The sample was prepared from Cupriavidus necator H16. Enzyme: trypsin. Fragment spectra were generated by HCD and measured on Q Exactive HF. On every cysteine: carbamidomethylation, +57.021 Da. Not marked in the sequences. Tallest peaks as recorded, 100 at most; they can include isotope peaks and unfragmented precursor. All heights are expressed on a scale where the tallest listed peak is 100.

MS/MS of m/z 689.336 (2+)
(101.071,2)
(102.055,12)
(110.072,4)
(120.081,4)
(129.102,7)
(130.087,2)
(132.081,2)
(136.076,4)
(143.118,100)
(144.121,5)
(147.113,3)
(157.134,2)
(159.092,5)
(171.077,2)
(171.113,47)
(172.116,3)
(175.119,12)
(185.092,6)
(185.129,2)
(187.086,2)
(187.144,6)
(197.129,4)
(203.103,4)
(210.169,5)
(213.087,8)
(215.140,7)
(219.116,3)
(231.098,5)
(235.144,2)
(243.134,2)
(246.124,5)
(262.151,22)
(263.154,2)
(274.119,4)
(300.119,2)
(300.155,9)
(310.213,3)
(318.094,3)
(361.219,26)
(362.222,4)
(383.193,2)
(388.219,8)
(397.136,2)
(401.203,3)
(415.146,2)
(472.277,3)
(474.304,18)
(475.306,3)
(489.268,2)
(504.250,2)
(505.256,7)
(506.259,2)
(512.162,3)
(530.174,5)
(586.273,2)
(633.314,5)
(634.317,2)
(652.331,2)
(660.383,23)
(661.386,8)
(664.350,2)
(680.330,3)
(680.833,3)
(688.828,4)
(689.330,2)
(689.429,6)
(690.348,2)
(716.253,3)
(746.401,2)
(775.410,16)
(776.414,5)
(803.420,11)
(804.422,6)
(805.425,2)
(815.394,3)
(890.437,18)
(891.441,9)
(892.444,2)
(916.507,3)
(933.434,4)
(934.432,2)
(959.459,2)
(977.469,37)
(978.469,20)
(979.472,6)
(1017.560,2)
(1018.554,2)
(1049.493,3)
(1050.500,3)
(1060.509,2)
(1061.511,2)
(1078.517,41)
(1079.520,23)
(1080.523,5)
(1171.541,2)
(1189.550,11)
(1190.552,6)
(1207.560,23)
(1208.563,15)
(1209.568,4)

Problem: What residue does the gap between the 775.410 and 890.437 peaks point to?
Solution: A residue mass of 115.027, that of aspartate (D), matches the observed gap of 115.027.

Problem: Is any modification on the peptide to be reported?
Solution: None.

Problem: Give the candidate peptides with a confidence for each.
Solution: GIETSDDWIVSR 0.99

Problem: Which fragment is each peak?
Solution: immonium E = 102.055 | a2 = 143.118 | a2 iso1 = 144.121 | immonium W = 159.092 | b2 = 171.113 | b2 iso1 = 172.116 | y1 = 175.119 | internal ET-CO = 203.103 | internal ET-H2O = 213.087 | internal ET = 231.098 | internal IE = 243.134 | y2 = 262.151 | y2 iso1 = 263.154 | b3 = 300.155 | internal SDD = 318.094 | y3 = 361.219 | y3 iso1 = 362.222 | b4-H2O = 383.193 | b4 = 401.203 | y4 = 474.304 | y4 iso1 = 475.306 | y5 = 660.383 | y5 iso1 = 661.386 | p-H2O 2+ = 680.330 | p-H2O 2+ iso1 = 680.833 | y6 = 775.410 | y6 iso1 = 776.414 | y7 = 890.437 | y7 iso1 = 891.441 | y7 iso2 = 892.444 | y8-H2O = 959.459 | y8 = 977.469 | y8 iso1 = 978.469 | y8 iso2 = 979.472 | y9-H2O = 1060.509 | y9-H2O iso1 = 1061.511 | y9 = 1078.517 | y9 iso1 = 1079.520 | y9 iso2 = 1080.523 | y10-H2O = 1189.550 | y10-H2O iso1 = 1190.552 | y10 = 1207.560 | y10 iso1 = 1208.563 | y10 iso2 = 1209.568
Looks chimeric with: LTIAYYYTPSGK, charge 2, m/z 688.86; its peaks: y1 = 147.113 | b2 = 215.140 | y4 = 388.219 | y5 = 489.268 | y6 = 652.331 | y7 = 815.394 | y9 = 1049.493